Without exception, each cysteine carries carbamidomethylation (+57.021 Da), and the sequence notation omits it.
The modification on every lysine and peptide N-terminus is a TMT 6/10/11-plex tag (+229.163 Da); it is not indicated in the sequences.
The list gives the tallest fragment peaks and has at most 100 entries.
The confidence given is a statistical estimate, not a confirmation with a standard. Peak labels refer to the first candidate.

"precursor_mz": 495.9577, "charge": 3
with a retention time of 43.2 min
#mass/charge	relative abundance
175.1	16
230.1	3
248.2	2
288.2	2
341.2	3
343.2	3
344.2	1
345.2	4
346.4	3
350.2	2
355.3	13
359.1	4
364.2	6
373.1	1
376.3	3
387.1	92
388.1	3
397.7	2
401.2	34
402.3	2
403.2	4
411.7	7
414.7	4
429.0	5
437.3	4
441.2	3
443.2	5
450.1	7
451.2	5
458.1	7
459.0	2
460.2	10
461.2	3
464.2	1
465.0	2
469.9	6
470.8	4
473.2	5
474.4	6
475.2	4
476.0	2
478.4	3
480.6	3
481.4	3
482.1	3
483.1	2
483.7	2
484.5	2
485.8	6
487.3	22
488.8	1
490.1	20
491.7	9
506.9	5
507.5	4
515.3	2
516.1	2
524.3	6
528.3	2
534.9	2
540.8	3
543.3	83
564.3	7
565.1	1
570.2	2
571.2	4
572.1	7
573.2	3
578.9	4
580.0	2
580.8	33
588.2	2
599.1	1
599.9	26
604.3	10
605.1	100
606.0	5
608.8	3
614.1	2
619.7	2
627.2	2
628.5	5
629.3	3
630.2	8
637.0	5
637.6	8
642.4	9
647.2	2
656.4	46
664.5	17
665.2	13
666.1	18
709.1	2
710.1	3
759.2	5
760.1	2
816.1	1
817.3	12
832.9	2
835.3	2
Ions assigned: y1 (175.1) | b1 (359.1) | y3 (401.2) | y3 M+1 (402.3) | precursor-H2O^3 (490.1) | a3 or b7^2 (543.3) | b8^2 (599.9) | b9^2 (656.4)
Hits: {"EVLRENDLLR": "99%"}
Modified residues: only the fixed ones | Formula: C61[13C]4H113N18[15N]O20 | Backbone bonds with an ion: 4 of 9 | Protein match: ELKS/Rab6-interacting/CAST family member 1 (Erc1, Q99MI1) | Species: Mus musculus

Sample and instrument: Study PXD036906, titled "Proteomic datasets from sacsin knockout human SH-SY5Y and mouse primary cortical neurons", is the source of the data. Biological source: Mus musculus. Digestion of the proteins employed trypsin. Spectra were acquired by CID fragmentation. Fragments were measured at unit resolution, so match them within 0.5 m/z.